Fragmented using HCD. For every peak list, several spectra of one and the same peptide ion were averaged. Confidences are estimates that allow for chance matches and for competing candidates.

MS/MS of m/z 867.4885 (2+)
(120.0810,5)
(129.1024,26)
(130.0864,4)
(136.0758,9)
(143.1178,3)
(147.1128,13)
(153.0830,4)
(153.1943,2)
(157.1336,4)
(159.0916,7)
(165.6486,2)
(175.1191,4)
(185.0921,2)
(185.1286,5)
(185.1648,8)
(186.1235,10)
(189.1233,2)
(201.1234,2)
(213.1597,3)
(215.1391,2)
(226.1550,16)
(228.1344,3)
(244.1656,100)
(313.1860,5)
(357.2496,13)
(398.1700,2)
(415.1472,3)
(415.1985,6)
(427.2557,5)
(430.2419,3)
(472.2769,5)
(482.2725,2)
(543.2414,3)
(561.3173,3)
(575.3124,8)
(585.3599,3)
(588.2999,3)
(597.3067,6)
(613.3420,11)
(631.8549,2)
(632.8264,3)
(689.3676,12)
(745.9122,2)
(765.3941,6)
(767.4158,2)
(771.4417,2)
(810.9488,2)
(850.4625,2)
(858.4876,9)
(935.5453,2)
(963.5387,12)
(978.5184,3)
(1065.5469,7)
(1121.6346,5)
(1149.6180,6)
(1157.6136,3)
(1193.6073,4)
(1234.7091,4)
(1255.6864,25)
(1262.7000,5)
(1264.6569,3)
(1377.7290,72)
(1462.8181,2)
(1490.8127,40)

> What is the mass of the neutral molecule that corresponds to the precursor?
1732.962 Da, where the mass equals 2 times (m/z − 1.00728).

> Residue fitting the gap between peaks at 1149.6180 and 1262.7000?
A residue mass of 113.0841, that of leucine or isoleucine (L/I), matches the observed gap of 113.0820.

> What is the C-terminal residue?
Lysine, written K.

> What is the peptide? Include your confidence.
IAQSGRPGPVWIDIPK
How sure: 0.99

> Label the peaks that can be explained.
y1 (147.1128) | y2 (244.1656) | y3 (357.2496) | y4 (472.2769) | y5 (585.3599) | y6 (771.4417) | y10 (1121.6346) | y10(2+) (561.3173) | y15(2+) (810.9488) | b2 (185.1286) | b3 (313.1860) | b6 (613.3420) | b8 (767.4158) | b10 (963.5387) | b10(2+) (482.2725) | b11 (1149.6180) | b11(2+) (575.3124) | b12 (1262.7000) | b12(2+) (631.8549) | b13 (1377.7290) | b13(2+) (689.3676) | b14 (1490.8127) | b14(2+) (745.9122) | y1-H2O (129.1024) | y1-NH3 (130.0864) | y2-H2O (226.1550) | a2 (157.1336) | a10 (935.5453) | a12 (1234.7091) | a14 (1462.8181) | p-H2O(2+) (858.4876) | internal-WID (415.1985) | imm W (159.0916)

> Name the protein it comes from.
Acetolactate synthase isozyme 1 large subunit (ilvB, P08142), residues 157 to 172.

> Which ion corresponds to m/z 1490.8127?
m/z 1490.8127 is b14: the first 14 residues (IAQSGRPGPVWIDI), charge 1+.

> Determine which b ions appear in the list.
b2, b3, b6, b8, b10, b11, b12, b13 and b14.

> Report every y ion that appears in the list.
y1, y2, y3, y4, y5, y6, y10 and y15.